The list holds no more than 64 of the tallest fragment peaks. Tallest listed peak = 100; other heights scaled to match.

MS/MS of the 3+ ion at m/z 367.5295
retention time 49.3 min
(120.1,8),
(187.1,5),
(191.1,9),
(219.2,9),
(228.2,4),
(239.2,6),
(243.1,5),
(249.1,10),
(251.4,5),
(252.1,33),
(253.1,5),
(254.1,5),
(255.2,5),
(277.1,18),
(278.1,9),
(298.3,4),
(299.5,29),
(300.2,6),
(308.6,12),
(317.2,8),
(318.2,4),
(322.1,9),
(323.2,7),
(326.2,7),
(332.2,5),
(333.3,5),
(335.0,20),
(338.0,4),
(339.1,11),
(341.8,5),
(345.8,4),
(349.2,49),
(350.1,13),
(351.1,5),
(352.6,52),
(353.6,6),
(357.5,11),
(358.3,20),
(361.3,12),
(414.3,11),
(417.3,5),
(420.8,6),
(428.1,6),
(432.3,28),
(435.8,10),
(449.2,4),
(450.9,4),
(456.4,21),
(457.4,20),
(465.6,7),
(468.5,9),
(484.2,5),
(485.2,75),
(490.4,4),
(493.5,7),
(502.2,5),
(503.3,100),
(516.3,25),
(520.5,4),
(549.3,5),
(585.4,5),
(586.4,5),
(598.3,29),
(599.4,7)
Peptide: HFEAIADAVK (confidence 0.99)
Mods: none; Elemental formula: C50H77N13O15; Precursor error: +0.4 ppm; Matched intensity: 37%; Bond coverage: 4 of 9; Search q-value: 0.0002; Protein: 4-hydroxy-tetrahydrodipicolinate synthase (dapA, A6QGU6); Position in protein: 120-129; Stretches of unproven order: H1-A4, A8-K10
Explained peaks: 120.1 imm F, 228.2 y2-H2O+, 252.1 y5++, 308.6 y6++, 317.2 y3+, 414.3 b3+ or y4-H2O+, 432.3 y4+, 485.2 b4+, 503.3 y5+, 598.3 b5+, 599.4 b5+ isotope

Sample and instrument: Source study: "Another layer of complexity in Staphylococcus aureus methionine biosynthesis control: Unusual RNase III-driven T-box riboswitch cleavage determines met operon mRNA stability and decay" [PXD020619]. The sample was taken from Staphylococcus aureus subsp. aureus str. Newman. Sample details: strain: Newman; material: cells; medium: chemically defined medium without methionine; treatment: methionine addition after methionine deprivation; dose: 10 mM methionine; time: 60 min after methionine addition; method: Orbitrap Elite, label-free. Protease for the digest: trypsin. The method of fragmentation was CID. Low-resolution MS/MS; allow 0.5 m/z on fragment masses.